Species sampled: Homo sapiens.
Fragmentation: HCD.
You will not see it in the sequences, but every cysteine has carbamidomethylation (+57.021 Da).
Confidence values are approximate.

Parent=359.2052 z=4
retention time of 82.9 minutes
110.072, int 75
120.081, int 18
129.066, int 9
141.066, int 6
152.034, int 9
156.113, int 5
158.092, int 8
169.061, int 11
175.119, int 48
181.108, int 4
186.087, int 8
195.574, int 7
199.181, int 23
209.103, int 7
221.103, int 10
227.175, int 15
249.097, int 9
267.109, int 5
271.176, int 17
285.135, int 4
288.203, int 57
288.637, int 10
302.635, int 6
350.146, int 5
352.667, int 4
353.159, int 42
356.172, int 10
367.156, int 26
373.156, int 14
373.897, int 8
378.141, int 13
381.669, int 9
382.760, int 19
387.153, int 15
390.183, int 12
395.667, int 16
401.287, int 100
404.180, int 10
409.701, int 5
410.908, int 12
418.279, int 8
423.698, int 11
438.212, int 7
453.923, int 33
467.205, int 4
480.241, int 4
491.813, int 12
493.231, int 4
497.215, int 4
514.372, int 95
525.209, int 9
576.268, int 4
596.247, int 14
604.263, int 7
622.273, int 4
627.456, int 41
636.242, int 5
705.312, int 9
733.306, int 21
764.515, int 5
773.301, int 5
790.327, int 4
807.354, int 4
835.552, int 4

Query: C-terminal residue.
Arginine (R)

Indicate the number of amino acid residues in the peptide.
The peptide is 12 residues long.

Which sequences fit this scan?
1) GQEHFAHLLILR (very strong)

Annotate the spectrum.
y1 175.119, y2 288.203, y3 401.287, y4 514.372, y5 627.456, y6 764.515, y6(2+) 382.760, y7 835.552, y7(2+) 418.279, y8(2+) 491.813, y9(3+) 373.897, b2 186.087, b7 807.354, b7(2+) 404.180, y2-NH3 271.176, b2-NH3 169.061, b7-NH3 790.327, b7-NH3(2+) 395.667, a2 158.092, int(AH-CO) 181.108, int(LL-CO) 199.181, int(AH) 209.103, int(LL) 227.175, int(EH-H2O) 249.097, int(EH) 267.109, int(HF) 285.135, int(HFA) 356.172, int(HFAH) 493.231, immonium H 110.072, immonium F 120.081

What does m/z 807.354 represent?
It is b7 at m/z 807.354: the first 7 residues (GQEHFAH), charge 1+.

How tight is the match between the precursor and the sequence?
The computed m/z is 359.2058; the error is therefore -1.5 ppm.

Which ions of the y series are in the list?
y1, y2, y3, y4, y5, y6, y7, y8 and y9.